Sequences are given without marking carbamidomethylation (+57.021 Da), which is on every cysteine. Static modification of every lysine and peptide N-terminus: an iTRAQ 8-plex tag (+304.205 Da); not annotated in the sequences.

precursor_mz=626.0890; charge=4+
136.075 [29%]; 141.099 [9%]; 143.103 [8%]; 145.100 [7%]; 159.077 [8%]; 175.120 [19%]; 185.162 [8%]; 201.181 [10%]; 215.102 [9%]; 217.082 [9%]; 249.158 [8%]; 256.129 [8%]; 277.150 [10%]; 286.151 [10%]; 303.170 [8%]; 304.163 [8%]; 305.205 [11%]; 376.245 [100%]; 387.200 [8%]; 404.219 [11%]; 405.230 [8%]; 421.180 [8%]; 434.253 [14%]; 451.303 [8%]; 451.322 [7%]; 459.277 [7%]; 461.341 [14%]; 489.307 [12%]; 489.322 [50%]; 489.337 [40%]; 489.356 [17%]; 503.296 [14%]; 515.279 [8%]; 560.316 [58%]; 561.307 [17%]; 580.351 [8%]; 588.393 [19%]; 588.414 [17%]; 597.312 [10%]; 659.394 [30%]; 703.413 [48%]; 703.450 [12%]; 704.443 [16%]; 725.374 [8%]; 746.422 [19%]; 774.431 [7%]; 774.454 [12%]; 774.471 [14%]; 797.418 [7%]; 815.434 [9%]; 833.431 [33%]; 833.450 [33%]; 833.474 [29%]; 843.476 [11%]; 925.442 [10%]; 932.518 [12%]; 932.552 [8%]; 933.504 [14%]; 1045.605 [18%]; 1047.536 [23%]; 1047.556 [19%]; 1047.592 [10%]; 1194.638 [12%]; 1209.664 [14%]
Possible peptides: {"AIVDASEGFVYLVSSVGVTGAR": 0.99}
Mods: only the fixed ones; Matched intensity: 46%; Bonds covered: 13 of 21; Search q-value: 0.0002; Observed mass: 2500.327 Da
Ions assigned: y1 = 175.12, y5 = 503.30, y6 = 560.32, y7 = 659.39, y8 = 746.42, y9 = 833.45, y10 = 932.52, y11 = 1045.61, b1 = 376.25, b2 = 489.34, b5 = 774.47, b8 = 1047.56, b9 = 1194.64, y3-17 = 286.15, y4-17 = 387.20, y9-18 = 815.43, a2 = 461.34, AS internal = 159.08, VD internal = 215.10, SE internal = 217.08, imm. Y = 136.08

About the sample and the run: The biological source of the sample is Arachis hypogaea. Sample conditions: run type: fraction series; material: shell; extract: high-pH reversed-phase peptide fraction; itraq channels: mixed treatment conditions. The protein sample was treated with trypsin for digestion. The mass spectrometer was TripleTOF 5600.